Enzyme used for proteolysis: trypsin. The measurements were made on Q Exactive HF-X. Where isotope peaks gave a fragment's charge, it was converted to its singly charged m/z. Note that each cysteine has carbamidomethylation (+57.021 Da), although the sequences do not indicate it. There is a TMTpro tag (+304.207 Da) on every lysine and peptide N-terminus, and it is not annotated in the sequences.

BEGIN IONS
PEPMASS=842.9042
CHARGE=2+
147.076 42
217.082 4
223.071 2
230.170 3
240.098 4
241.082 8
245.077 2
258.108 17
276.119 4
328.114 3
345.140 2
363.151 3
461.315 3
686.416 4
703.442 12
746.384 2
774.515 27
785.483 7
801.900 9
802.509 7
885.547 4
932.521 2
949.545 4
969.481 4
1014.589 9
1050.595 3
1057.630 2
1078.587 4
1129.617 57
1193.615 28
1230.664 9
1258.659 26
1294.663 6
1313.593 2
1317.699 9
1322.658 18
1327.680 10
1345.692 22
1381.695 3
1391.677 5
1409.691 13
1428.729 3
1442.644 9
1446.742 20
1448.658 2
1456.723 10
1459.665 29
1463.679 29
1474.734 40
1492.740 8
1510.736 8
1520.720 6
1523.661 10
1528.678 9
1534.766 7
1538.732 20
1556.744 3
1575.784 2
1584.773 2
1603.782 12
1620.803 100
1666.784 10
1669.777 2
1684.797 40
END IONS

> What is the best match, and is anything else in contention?
RIEVM(+15.99)EDESEQ, 0.99

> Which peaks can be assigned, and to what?
147.076 = y1 | 258.108 = y2-H2O | 276.119 = y2 | 345.140 = y3-H2O | 363.151 = y3 | 461.315 = b1 | 686.416 = b3-NH3 | 703.442 = b3 | 774.515 = a4 | 785.483 = b4-NH3 | 802.509 = b4 | 885.547 = b5-CH4SO | 932.521 = b5-NH3 | 949.545 = b5 | 1014.589 = b6-CH4SO | 1050.595 = a6 | 1078.587 = b6 | 1129.617 = b7-CH4SO | 1193.615 = b7 | 1258.659 = b8-CH4SO | 1294.663 = a8 | 1322.658 = b8 | 1345.692 = b9-CH4SO | 1381.695 = a9 | 1391.677 = b9-H2O | 1409.691 = b9 | 1474.734 = b10-CH4SO | 1510.736 = a10 | 1520.720 = b10-H2O | 1538.732 = b10 | 1684.797 = precursor

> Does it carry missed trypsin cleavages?
Missed after R1; count 1.

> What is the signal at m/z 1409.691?
The peak at m/z 1409.691 is b9: the first 9 residues (RIEVMEDES), charge 1+.

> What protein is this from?
Ubiquitin carboxyl-terminal hydrolase (USP14, A0A9F2R4C3), residues 487 to 497.

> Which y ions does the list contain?
y1, y2 and y3.